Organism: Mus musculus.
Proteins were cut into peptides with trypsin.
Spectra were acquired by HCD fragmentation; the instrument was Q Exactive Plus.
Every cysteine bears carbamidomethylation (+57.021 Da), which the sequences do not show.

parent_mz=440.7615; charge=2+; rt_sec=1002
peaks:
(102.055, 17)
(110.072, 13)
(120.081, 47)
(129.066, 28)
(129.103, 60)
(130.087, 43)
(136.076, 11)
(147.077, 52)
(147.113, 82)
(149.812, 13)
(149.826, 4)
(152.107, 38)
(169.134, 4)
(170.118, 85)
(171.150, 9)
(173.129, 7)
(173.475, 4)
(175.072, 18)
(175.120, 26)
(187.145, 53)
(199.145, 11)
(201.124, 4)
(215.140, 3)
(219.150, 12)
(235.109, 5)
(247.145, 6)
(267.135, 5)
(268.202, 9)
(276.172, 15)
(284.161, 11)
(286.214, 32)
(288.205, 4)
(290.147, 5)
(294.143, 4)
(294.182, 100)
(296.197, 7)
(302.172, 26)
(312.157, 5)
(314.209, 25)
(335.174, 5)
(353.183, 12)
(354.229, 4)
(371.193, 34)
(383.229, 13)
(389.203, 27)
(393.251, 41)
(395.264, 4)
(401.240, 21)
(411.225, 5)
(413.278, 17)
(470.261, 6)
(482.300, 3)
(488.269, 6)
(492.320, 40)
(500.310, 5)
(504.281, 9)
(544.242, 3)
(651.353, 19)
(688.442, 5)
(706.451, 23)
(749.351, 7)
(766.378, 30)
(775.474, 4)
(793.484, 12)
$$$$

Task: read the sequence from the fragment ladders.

Neutral mass 879.508 Da (precursor m/z 440.7615, 2+).

From a start of water plus a proton (19.018), the y ions read from the C-terminal end:
y1 147.113: +128.095 = K
y2 294.182: +147.069 = F
y3 393.251: +99.069 = V
y4 492.320: +99.069 = V
y ion 706.451: +214.131 = maybe L/I + T; order not shown
y ion 793.484: +87.033 = S
Final y -> MH+: 87.03 = S

b series | from N-terminus | start H+ (1.007):
b2 175.072: +174.065 = perhaps S + S
b ion 389.203: +214.131 = maybe L/I + T; order not shown
b ion 488.269: +99.066 = V
(MH+ - H2O) less the final b ion: 374.24 = a gap that this step does not resolve

The steps fix SS[214.131]VVFK, where a mass stands for residues that they leave open.

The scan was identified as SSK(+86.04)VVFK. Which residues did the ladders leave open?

The gap of 214.131 is K(+86.04), calculated 214.132.
Total: 879.507 Da calculated, 879.508 Da from the precursor.

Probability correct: 90%
Assignments: 120.081 [immonium F]; 129.103 [y1-H2O]; 130.087 [y1-NH3]; 147.077 [a2]; 147.113 [y1]; 171.150 [int. VV-CO]; 175.072 [b2]; 199.145 [int. VV]; 219.150 [int. VF-CO]; 247.145 [int. VF]; 276.172 [y2-H2O]; 284.161 [int. SK(+86.04)-H2O]; 286.214 [int. K(+86.04)V-CO]; 294.182 [y2]; 302.172 [int. SK(+86.04)]; 314.209 [int. K(+86.04)V]; 371.193 [b3-H2O]; 383.229 [int. SK(+86.04)V-H2O]; 389.203 [b3]; 393.251 [y3]; 401.240 [int. SK(+86.04)V]; 413.278 [int. K(+86.04)VV]; 470.261 [b4-H2O]; 488.269 [b4]; 492.320 [y4]; 500.310 [int. SK(+86.04)VV]; 706.451 [y5]; 775.474 [y6-H2O]; 793.484 [y6]